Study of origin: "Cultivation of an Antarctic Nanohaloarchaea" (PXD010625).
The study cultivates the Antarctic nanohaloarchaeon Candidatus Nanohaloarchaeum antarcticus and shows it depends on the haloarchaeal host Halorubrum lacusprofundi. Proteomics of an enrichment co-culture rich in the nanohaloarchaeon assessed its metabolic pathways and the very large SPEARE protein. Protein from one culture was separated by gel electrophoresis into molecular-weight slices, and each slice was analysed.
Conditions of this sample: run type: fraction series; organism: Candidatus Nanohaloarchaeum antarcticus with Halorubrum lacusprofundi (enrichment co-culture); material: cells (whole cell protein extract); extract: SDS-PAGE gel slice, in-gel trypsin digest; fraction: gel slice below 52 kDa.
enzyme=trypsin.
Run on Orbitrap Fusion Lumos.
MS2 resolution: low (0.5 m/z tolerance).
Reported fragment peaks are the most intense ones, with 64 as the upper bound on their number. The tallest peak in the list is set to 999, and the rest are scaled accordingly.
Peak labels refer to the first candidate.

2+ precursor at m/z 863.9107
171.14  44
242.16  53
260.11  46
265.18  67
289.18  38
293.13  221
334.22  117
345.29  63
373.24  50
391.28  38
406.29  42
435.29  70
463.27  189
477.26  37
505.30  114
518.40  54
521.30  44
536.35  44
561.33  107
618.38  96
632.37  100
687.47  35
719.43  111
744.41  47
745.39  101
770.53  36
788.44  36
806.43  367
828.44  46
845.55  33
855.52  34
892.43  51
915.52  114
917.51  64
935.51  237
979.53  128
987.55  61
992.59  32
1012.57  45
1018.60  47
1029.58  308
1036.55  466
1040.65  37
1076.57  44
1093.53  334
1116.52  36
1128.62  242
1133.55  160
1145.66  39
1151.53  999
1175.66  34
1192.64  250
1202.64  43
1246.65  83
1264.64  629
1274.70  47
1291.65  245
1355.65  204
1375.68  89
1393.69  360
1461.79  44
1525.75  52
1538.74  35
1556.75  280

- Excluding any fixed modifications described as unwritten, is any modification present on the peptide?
  Modifications to report: none.

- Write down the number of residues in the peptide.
  The peptide has 15 residues.

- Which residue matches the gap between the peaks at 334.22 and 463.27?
  The difference is 129.05, which corresponds to glutamate (E), residue mass 129.04.

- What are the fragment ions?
  - y3, 391.28
- y4, 505.30
- y5, 618.38
- y6, 719.43
- y7, 806.43
- y8, 935.51
- y9, 1036.55
- y10, 1151.53
- y11, 1264.64
- y12, 1393.69
- y13, 1556.75
- y14^2, 828.44
- b2, 171.14
- b3, 334.22
- b4, 463.27
- y3-18, 373.24
- y7-18, 788.44
- y8-18, 917.51
- y9-18, 1018.60
- y10-18, 1133.55
- y11-18, 1246.65
- y12-18, 1375.68
- y13-18, 1538.74
- a4, 435.29

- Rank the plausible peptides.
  {"AVYEIDTESTLNRDT": "firm, 99%"}

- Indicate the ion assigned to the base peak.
  The ion y10 gives the peak at m/z 1151.53; it corresponds to the last 10 residues (DTESTLNRDT), charge 1+.